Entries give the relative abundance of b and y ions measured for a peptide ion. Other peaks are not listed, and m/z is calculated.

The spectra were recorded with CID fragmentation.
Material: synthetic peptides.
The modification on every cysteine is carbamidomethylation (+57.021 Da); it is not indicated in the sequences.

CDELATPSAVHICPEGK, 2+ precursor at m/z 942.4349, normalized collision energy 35
* {1680.736, 4} [b(15)]
* {1479.762, 2} [y(14)]
* {1454.640, 12} [b(13)]
* {1366.678, 16} [y(13)]
* {1295.641, 44} [y(12)]
* {1294.610, 16} [b(12)]
* {1194.594, 100} [y(11)]
* {1181.526, 5} [b(11)]
* {1097.541, 5} [y(10)]
* {1044.467, 4} [b(10)]
* {1010.509, 4} [y(9)]
* {869.382, 4} [b(16)++]
* {862.420, 4} [y(16)++]
* {840.403, 19} [y(7)]
* {804.906, 37} [y(15)++]
* {787.329, 4} [b(7)]
* {740.385, 7} [y(14)++]
* {703.344, 5} [y(6)]
* {690.276, 9} [b(6)]
* {683.843, 5} [y(13)++]
* {648.324, 4} [y(12)++]
* {597.800, 5} [y(11)++]
* {591.266, 5} [b(11)++]
* {590.260, 18} [y(5)]
* {589.229, 7} [b(5)]
* {518.192, 9} [b(4)]
* {430.230, 9} [y(4)]
* {405.107, 11} [b(3)]
* {276.065, 2} [b(2)]

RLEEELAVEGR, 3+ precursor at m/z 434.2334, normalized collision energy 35
* {841.441, 15} [b(7)]
* {770.404, 21} [b(6)]
* {657.320, 23} [b(5)]
* {644.373, 2} [y(6)]
* {535.280, 22} [b(9)++]
* {531.289, 34} [y(5)]
* {528.278, 2} [b(4)]
* {470.759, 41} [b(8)++]
* {460.251, 60} [y(4)]
* {421.224, 100} [b(7)++]
* {399.235, 3} [b(3)]
* {385.706, 33} [b(6)++]
* {361.183, 39} [y(3)]
* {329.164, 5} [b(5)++]
* {322.690, 8} [y(6)++]
* {266.148, 15} [y(5)++]
* {232.140, 14} [y(2)]
* {230.629, 16} [y(4)++]
* {200.121, 1} [b(3)++]
* {175.119, 2} [y(1)]

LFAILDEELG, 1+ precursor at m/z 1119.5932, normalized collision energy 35
* {1044.561, 100} [b(9)]
* {931.477, 80} [b(8)]
* {859.441, 2} [y(8)]
* {802.435, 8} [b(7)]
* {788.404, 3} [y(7)]
* {675.320, 3} [y(6)]
* {673.392, 5} [b(6)]
* {558.365, 5} [b(5)]
* {445.281, 2} [b(4)]

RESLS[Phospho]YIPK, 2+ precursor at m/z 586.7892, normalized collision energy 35
* {929.413, 100} [b(7)]
* {887.427, 7} [y(7)]
* {816.329, 7} [b(6)]
* {653.265, 2} [b(5)]
* {520.313, 6} [y(4)]
* {513.736, 2} [b(8)++]
* {486.267, 3} [b(4)]
* {465.210, 1} [b(7)++]
* {400.701, 1} [y(6)++]
* {373.183, 9} [b(3)]
* {357.250, 12} [y(3)]
* {286.151, 8} [b(2)]
* {244.166, 75} [y(2)]

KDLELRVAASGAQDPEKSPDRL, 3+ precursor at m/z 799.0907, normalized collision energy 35
* {1680.855, 3} [b(16)]
* {1470.718, 1} [y(14)]
* {1454.760, 44} [b(14)]
* {1339.733, 10} [b(13)]
* {1211.674, 21} [b(12)]
* {1184.591, 4} [y(10)]
* {1140.637, 4} [b(11)]
* {1134.085, 20} [y(21)++]
* {1132.585, 1} [b(21)++]
* {1083.616, 6} [b(10)]
* {1076.572, 23} [y(20)++]
* {1056.532, 18} [y(9)]
* {1054.535, 45} [b(20)++]
* {1020.029, 4} [y(19)++]
* {996.584, 10} [b(9)]
* {955.508, 21} [y(18)++]
* {948.495, 13} [b(18)++]
* {941.505, 100} [y(8)]
* {925.547, 11} [b(8)]
* {904.979, 17} [b(17)++]
* {898.966, 7} [y(17)++]
* {854.509, 8} [b(7)]
* {844.452, 11} [y(7)]
* {840.931, 15} [b(16)++]
* {820.916, 3} [y(16)++]
* {776.410, 6} [b(15)++]
* {771.381, 8} [y(15)++]
* {755.441, 41} [b(6)]
* {735.863, 17} [y(14)++]
* {727.884, 94} [b(14)++]
* {715.410, 38} [y(6)]
* {700.344, 8} [y(13)++]
* {670.370, 13} [b(13)++]
* {656.828, 7} [y(12)++]
* {628.318, 7} [y(11)++]
* {606.341, 11} [b(12)++]
* {599.340, 4} [b(5)]
* {592.799, 4} [y(10)++]
* {587.315, 44} [y(5)]
* {570.822, 4} [b(11)++]
* {542.311, 3} [b(10)++]
* {528.770, 4} [y(9)++]
* {500.283, 28} [y(4)]
* {498.795, 4} [b(9)++]
* {486.256, 4} [b(4)]
* {471.256, 80} [y(8)++]
* {463.277, 3} [b(8)++]
* {422.730, 3} [y(7)++]
* {358.208, 4} [y(6)++]
* {357.213, 1} [b(3)]
* {288.203, 20} [y(2)]
* {244.129, 3} [b(2)]

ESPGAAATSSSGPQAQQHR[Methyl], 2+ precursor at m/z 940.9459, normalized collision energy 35
* {1692.757, 3} [b(18)]
* {1567.757, 1} [y(16)]
* {1555.698, 2} [b(17)]
* {1439.699, 3} [y(14)]
* {1427.640, 1} [b(16)]
* {1368.661, 10} [y(13)]
* {1299.581, 2} [b(15)]
* {1297.624, 22} [y(12)]
* {1196.577, 20} [y(11)]
* {1109.545, 15} [y(10)]
* {1022.513, 16} [y(9)]
* {935.481, 5} [y(8)]
* {878.459, 14} [y(7)]
* {876.425, 15} [y(18)++]
* {859.379, 2} [b(10)]
* {832.909, 100} [y(17)++]
* {784.382, 1} [y(16)++]
* {772.347, 2} [b(9)]
* {755.871, 2} [y(15)++]
* {720.353, 6} [y(14)++]
* {685.315, 6} [b(8)]
* {653.348, 6} [y(5)]
* {649.316, 4} [y(12)++]
* {598.792, 1} [y(11)++]
* {584.267, 2} [b(7)]
* {582.311, 8} [y(4)]
* {454.252, 5} [y(3)]
* {326.194, 3} [y(2)]

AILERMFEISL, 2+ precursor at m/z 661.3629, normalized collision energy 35
* {1103.592, 100} [b(9)]
* {990.508, 48} [b(8)]
* {861.465, 29} [b(7)]
* {714.397, 10} [b(6)]
* {625.844, 10} [y(10)++]
* {608.329, 10} [y(5)]
* {595.816, 90} [b(10)++]
* {583.356, 5} [b(5)]
* {569.302, 10} [y(9)++]
* {552.299, 43} [b(9)++]
* {495.758, 14} [b(8)++]
* {461.261, 10} [y(4)]
* {332.218, 10} [y(3)]
* {219.134, 24} [y(2)]

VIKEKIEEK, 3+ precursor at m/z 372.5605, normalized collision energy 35
* {775.420, 4} [y(6)]
* {646.377, 1} [y(5)]
* {598.392, 2} [b(5)]
* {518.282, 3} [y(4)]
* {508.803, 51} [y(8)++]
* {485.284, 3} [b(8)++]
* {470.297, 2} [b(4)]
* {452.261, 100} [y(7)++]
* {420.763, 5} [b(7)++]
* {405.198, 3} [y(3)]
* {388.213, 3} [y(6)++]
* {356.242, 2} [b(6)++]
* {323.692, 2} [y(5)++]
* {299.700, 1} [b(5)++]
* {276.155, 7} [y(2)]
* {259.645, 5} [y(4)++]
* {213.160, 8} [b(2)]
* {147.113, 3} [y(1)]